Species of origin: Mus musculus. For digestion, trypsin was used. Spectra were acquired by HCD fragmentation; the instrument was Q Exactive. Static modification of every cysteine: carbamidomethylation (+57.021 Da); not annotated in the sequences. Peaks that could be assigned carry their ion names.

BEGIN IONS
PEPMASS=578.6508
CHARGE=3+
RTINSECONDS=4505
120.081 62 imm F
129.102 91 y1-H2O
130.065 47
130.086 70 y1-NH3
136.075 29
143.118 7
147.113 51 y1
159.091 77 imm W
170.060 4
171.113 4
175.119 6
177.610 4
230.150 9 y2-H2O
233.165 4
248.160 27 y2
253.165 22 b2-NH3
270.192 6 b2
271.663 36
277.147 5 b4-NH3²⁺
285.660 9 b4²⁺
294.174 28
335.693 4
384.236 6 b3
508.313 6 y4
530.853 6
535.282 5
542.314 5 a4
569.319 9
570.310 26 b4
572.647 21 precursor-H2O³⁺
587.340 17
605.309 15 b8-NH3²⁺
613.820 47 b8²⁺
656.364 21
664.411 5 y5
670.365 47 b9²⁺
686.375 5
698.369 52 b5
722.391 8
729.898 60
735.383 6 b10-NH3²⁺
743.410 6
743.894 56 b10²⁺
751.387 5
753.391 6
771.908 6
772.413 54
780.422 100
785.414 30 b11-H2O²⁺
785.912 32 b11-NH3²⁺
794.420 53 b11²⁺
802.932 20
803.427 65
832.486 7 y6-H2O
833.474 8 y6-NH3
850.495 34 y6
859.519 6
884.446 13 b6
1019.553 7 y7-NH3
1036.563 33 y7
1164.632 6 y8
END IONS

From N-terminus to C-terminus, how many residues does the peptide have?
Its length is 12 residues.

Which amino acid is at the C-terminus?
That is lysine (K).

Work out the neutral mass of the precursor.
1732.931 Da; that is (m/z − 1.00728) times 3.

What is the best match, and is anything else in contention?
LRNWQWWRLFTK (near certain, 99%)

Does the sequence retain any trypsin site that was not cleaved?
2, after R2 and R8.

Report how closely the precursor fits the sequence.
m/z (calc) = 578.6511; error = -0.5 ppm.

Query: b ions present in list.
b2, b3, b4, b5, b6, b8, b9, b10 and b11.

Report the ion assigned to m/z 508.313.
m/z 508.313: y4, the last 4 residues (LFTK), charge 1+.